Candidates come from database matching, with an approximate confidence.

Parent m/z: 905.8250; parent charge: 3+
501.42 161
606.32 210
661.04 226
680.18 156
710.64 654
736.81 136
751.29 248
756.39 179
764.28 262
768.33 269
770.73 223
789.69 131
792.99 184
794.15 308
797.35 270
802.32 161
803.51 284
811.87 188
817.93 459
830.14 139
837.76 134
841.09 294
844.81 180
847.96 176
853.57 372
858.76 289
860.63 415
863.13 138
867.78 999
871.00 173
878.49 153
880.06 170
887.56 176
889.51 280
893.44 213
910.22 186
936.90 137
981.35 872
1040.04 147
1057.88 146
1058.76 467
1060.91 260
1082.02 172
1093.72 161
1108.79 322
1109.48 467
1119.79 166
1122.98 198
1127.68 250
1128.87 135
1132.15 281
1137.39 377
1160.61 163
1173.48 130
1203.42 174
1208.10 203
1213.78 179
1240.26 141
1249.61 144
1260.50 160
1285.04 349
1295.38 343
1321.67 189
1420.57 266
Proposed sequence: ALSIVKGSYAFALVDAQAPDVFYAAK
Match confidence: high
PTMs: none; Calculated mass: 2714.4320 Da; Explained intensity: 39%; Backbone bonds with an ion: 11 of 25; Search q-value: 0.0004; Neutral mass: 2714.453 Da; Stretches of unproven order: A1-S8, Y9-F11, A12-L13, P19-V21, F22-A24
Annotated peaks: 680.18: y6-18 | 710.64: b14^2 | 756.39: b8 | 768.33: b15^2 | 789.69: y15^2 | 858.76: b17-18^2 | 867.78: b17^2 | 910.22: y8 | 981.35: y9 | 1058.76: b21^2 | 1109.48: y10 | 1137.39: b11 | 1249.61: b24^2 | 1285.04: b25^2 | 1295.38: y12 | 1321.67: b13 | 1420.57: b14

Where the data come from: Organism of origin: Trichococcus patagoniensis. Conditions of this sample: strain: DSM 18806T; material: cells; treatment: growth at 30 °C; extract: French press lysate, in-gel tryptic digest; fraction: gel slice b. Proteins were proteolysed with trypsin. Instrument: LTQ Orbitrap (fragmentation by CID). The fragment scans are low resolution (about ±0.5 m/z).